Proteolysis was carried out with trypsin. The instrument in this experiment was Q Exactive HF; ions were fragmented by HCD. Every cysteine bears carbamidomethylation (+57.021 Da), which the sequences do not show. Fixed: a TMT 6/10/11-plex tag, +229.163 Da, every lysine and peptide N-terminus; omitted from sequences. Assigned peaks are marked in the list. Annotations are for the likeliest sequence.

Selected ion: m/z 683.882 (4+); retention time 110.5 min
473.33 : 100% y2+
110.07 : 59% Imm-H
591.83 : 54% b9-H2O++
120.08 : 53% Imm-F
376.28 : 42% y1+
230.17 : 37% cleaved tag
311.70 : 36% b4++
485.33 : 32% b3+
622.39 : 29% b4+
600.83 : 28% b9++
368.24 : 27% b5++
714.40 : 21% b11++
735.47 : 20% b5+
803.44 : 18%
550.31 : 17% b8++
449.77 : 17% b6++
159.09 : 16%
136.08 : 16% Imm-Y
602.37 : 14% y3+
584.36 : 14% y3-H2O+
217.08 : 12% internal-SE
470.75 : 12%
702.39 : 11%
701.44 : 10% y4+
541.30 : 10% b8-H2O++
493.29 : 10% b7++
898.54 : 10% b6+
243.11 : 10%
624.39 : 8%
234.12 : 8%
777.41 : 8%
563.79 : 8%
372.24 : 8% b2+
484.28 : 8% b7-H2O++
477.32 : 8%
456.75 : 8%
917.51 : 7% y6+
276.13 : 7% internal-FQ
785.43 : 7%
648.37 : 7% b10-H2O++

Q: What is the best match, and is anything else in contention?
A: AALHLYSNTLNFQISEVEPK (secure)

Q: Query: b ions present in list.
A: b2, b3, b4, b5, b6, b7, b8, b9 and b11.